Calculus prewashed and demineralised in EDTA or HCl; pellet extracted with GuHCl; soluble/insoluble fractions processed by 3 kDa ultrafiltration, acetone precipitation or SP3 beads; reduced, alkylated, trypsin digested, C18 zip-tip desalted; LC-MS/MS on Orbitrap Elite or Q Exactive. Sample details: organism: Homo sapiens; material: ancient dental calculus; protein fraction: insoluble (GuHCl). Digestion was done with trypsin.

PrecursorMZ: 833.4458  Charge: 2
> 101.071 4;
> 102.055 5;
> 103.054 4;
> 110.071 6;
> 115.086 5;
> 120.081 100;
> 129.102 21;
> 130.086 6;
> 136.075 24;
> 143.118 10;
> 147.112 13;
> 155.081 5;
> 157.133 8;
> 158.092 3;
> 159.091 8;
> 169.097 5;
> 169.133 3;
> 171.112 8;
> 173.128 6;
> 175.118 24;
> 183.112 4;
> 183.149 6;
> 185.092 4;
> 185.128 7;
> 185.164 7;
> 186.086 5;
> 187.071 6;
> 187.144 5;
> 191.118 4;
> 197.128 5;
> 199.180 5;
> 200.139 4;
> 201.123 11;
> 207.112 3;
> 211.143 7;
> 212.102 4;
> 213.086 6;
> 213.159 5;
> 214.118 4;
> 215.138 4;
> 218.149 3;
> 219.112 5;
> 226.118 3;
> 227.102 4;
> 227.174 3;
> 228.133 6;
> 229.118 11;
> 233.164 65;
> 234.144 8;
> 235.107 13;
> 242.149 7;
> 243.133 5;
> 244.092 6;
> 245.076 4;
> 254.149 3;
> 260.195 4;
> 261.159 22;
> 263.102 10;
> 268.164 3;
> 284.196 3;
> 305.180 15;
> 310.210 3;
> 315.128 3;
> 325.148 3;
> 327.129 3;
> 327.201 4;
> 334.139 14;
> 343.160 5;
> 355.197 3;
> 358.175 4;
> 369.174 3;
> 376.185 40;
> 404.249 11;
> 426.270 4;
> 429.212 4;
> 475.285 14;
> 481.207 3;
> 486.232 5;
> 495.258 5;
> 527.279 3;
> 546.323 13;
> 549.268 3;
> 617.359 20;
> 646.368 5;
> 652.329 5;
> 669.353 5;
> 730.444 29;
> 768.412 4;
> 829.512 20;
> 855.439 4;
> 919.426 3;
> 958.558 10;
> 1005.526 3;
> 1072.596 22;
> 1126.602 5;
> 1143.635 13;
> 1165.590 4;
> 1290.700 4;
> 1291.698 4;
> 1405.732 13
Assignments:
m/z 147.112: y_1 +K
m/z 234.144: y_2 +S
m/z 305.180: y_3 +A
m/z 404.249: y_4 +V
m/z 475.285: y_5 +A
m/z 546.323: y_6 +A
m/z 617.359: y_7 +A
m/z 730.444: y_8 +L
m/z 829.512: y_9 +V
m/z 958.558: y_10 +E
m/z 1072.596: y_11 +N
m/z 1143.635: y_12 +A
m/z 1290.700: y_13 +F
m/z 1405.732: y_14 +D
m/z 261.159: b_2 +FI
m/z 376.185: b_3 +D
m/z 129.102: y_1-H2O
m/z 130.086: y_1-NH3
m/z 1126.602: y_12-NH3
m/z 358.175: b_3-H2O
m/z 233.164: a_2
m/z 143.118: internal-AV-CO
m/z 157.133: internal-LA-CO
m/z 158.092: internal-AN-CO
m/z 171.112: internal-AV
m/z 185.128: internal-LA
m/z 185.164: internal-VL-CO
m/z 186.086: internal-AN
m/z 191.118: internal-FA-CO
m/z 201.123: internal-ID-CO
m/z 213.159: internal-VL
m/z 214.118: internal-AAA
m/z 219.112: internal-FA
m/z 229.118: internal-ID
m/z 235.107: internal-DF-CO
m/z 242.149: internal-AAV
m/z 244.092: internal-NE
m/z 263.102: internal-DF
m/z 284.196: internal-VLA
m/z 315.128: internal-ANE
m/z 325.148: internal-NEV-H2O
m/z 327.201: internal-LAAA
m/z 334.139: internal-DFA
m/z 343.160: internal-NEV
m/z 102.055: imm. E
m/z 120.081: imm. F
m/z 1291.698: y_13 iso1
Peptide: FIDFANEVLAAAVASK (prob. 0.99)
Mods: none; Calculated monoisotopic mass: 1664.8774 Da; Error: -0.2 ppm; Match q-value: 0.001; Precursor neutral mass: 1664.877 Da